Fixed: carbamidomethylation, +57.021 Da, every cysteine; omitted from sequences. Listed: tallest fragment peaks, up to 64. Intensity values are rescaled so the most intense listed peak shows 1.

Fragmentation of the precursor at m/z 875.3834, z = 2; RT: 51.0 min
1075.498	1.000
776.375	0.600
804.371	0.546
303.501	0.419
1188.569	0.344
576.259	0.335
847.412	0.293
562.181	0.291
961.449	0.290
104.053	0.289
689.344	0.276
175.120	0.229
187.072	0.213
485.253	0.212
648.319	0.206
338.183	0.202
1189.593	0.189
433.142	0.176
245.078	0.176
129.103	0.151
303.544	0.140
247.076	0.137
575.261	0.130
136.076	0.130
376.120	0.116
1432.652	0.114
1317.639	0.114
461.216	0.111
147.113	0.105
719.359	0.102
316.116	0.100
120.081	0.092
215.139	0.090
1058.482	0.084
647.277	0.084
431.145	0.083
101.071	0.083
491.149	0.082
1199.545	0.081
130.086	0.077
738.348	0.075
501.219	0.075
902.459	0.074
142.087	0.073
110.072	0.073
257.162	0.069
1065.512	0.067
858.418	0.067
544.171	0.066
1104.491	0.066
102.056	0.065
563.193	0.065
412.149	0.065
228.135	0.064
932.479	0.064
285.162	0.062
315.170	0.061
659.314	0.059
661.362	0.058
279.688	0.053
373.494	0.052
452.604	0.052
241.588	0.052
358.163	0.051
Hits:
  ADMDEINNAGAYFYR (confidence 0.99)
Molecular formula: C76H108N20O26S; Explained intensity: 58%; Backbone bonds with an ion: 13 of 14; Protein: DUF3048 domain-containing protein (KB449_24665, A0ABT6TMS5); Protein positions: 171-185; Neutral mass: 1748.752 Da; Order not fixed by the main ion series: A1-D2
Peak assignments:
y1 175.120
y2 338.183
y3 485.253
y4 648.319
y5 719.359
y6 776.375
y7 847.412
y8 961.449
y9 1075.498
y10 1188.569
y11 1317.639
y11 2+ 659.314
y12 1432.652
b2 187.072
b4 433.142
b5 562.181
y9-NH3 1058.482
b5-H2O 544.171
int IN 228.135
int DE 245.078
int DM 247.076
int DEI 358.163
int MDE 376.120
int DMDE 491.149
immonium E 102.056
immonium M 104.053
immonium F 120.081
immonium Y 136.076

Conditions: The sample was obtained from Cohnella sp. For digestion, trypsin was used. Data were collected with HCD fragmentation on Q Exactive HF.